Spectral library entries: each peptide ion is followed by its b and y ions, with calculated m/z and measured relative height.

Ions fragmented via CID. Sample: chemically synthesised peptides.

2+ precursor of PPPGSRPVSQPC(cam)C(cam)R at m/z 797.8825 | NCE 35
    pico 335.1496 intens. 2 y2
    pico 394.7243 intens. 1 b8++
    pico 436.2191 intens. 3 b5
    pico 453.6996 intens. 1 y7++
    pico 495.1802 intens. 4 y3
    pico 580.2766 intens. 3 y9++
    pico 592.2330 intens. 43 y4
    pico 592.3202 intens. 43 b6
    pico 623.7926 intens. 4 y10++
    pico 652.3033 intens. 8 y11++
    pico 689.3729 intens. 5 b7
    pico 700.8297 intens. 38 y12++
    pico 710.8267 intens. 7 b13++
    pico 749.3561 intens. 46 y13++
    pico 788.4413 intens. 100 b8
    pico 807.3236 intens. 6 y6
    pico 875.4734 intens. 1 b9
    pico 906.3920 intens. 7 y7
    pico 1003.4448 intens. 90 y8
    pico 1003.5320 intens. 90 b10
    pico 1260.6154 intens. 1 b12
    pico 1303.5994 intens. 1 y11
    pico 1400.6522 intens. 3 y12
    pico 1420.6460 intens. 1 b13

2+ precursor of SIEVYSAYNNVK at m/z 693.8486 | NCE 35
    pico 201.1234 intens. 6 b2
    pico 246.1812 intens. 3 y2
    pico 330.1660 intens. 26 b3
    pico 360.2242 intens. 7 y3
    pico 429.2344 intens. 40 b4
    pico 474.2671 intens. 34 y4
    pico 479.7351 intens. 3 y8++
    pico 529.2693 intens. 2 y9++
    pico 592.2977 intens. 32 b5
    pico 593.7906 intens. 24 y10++
    pico 637.3304 intens. 73 y5
    pico 650.3326 intens. 1 y11++
    pico 679.3297 intens. 16 b6
    pico 708.3675 intens. 40 y6
    pico 750.3668 intens. 14 b7
    pico 795.3995 intens. 96 y7
    pico 913.4302 intens. 12 b8
    pico 958.4629 intens. 100 y8
    pico 1027.4731 intens. 6 b9
    pico 1057.5312 intens. 29 y9
    pico 1141.5160 intens. 4 b10
    pico 1186.5739 intens. 22 y10
    pico 1240.5845 intens. 15 b11

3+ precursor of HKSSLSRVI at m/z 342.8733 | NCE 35
    pico 132.1019 intens. 4 y1
    pico 133.5842 intens. 1 b2++
    pico 177.1002 intens. 1 b3++
    pico 194.1394 intens. 1 y3++
    pico 220.6162 intens. 1 b4++
    pico 231.1703 intens. 3 y2
    pico 237.6554 intens. 3 y4++
    pico 266.1612 intens. 11 b2
    pico 277.1583 intens. 8 b5++
    pico 294.1974 intens. 5 y5++
    pico 337.7134 intens. 1 y6++
    pico 353.1932 intens. 4 b3
    pico 381.2294 intens. 1 y7++
    pico 387.2714 intens. 9 y3
    pico 398.7249 intens. 8 b7++
    pico 440.2252 intens. 4 b4
    pico 445.2769 intens. 3 y8++
    pico 448.2591 intens. 27 b8++
    pico 474.3035 intens. 100 y4
    pico 553.3093 intens. 1 b5
    pico 587.3875 intens. 5 y5
    pico 640.3413 intens. 1 b6
    pico 674.4196 intens. 1 y6
    pico 761.4516 intens. 1 y7
    pico 796.4424 intens. 1 b7

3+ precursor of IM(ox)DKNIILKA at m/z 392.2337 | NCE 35
    pico 166.1206 intens. 1 y3++
    pico 218.1499 intens. 13 y2
    pico 222.6627 intens. 9 y4++
    pico 252.6280 intens. 1 b4++
    pico 261.1267 intens. 9 b2
    pico 279.2047 intens. 8 y5++
    pico 309.6494 intens. 4 b5++
    pico 331.2340 intens. 80 y3
    pico 336.2262 intens. 2 y6++
    pico 366.1915 intens. 40 b6++
    pico 376.1537 intens. 3 b3
    pico 400.2737 intens. 16 y7++
    pico 422.7335 intens. 15 b7++
    pico 444.3181 intens. 100 y4
    pico 457.7871 intens. 38 y8++
    pico 479.2755 intens. 2 b8++
    pico 504.2487 intens. 15 b4
    pico 531.3048 intens. 86 y9++
    pico 543.3230 intens. 3 b9++
    pico 557.4021 intens. 16 y5
    pico 618.2916 intens. 22 b5
    pico 671.4450 intens. 2 y6
    pico 731.3756 intens. 26 b6
    pico 799.5400 intens. 1 y7
    pico 844.4597 intens. 4 b7
    pico 914.5670 intens. 1 y8
    pico 957.5438 intens. 2 b8

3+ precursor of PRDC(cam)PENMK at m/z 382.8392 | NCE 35
    pico 127.5842 intens. 1 b2++
    pico 147.1128 intens. 16 y1
    pico 185.0977 intens. 14 b3++
    pico 196.6017 intens. 1 y3++
    pico 254.1611 intens. 24 b2
    pico 261.1230 intens. 2 y4++
    pico 265.1130 intens. 58 b4++
    pico 278.1533 intens. 10 y2
    pico 309.6494 intens. 100 y5++
    pico 313.6394 intens. 21 b5++
    pico 369.1881 intens. 42 b3
    pico 378.1607 intens. 1 b6++
    pico 389.6648 intens. 6 y6++
    pico 392.1962 intens. 45 y3
    pico 435.1822 intens. 98 b7++
    pico 500.7024 intens. 33 b8++
    pico 521.2388 intens. 28 y4
    pico 525.2288 intens. 23 y8++
    pico 529.2188 intens. 78 b4
    pico 618.2916 intens. 84 y5
    pico 626.2715 intens. 2 b5
    pico 755.3141 intens. 4 b6
    pico 778.3222 intens. 3 y6
    pico 869.3571 intens. 7 b7
    pico 893.3492 intens. 1 y7

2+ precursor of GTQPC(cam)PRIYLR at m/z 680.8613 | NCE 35
    pico 287.1350 intens. 3 b3
    pico 288.2030 intens. 11 y2
    pico 384.1878 intens. 2 b4
    pico 399.1898 intens. 1 b7++
    pico 409.2558 intens. 15 y6++
    pico 451.2664 intens. 23 y3
    pico 489.2711 intens. 3 y7++
    pico 537.7975 intens. 83 y8++
    pico 544.2184 intens. 3 b5
    pico 564.3504 intens. 29 y4
    pico 593.8055 intens. 15 b10++
    pico 601.8268 intens. 12 y9++
    pico 641.2712 intens. 24 b6
    pico 652.3506 intens. 13 y10++
    pico 720.4515 intens. 1 y5
    pico 797.3723 intens. 16 b7
    pico 817.5043 intens. 12 y6
    pico 910.4564 intens. 12 b8
    pico 977.5349 intens. 2 y7
    pico 1073.5197 intens. 19 b9
    pico 1074.5876 intens. 27 y8
    pico 1186.6038 intens. 100 b10
    pico 1202.6462 intens. 1 y9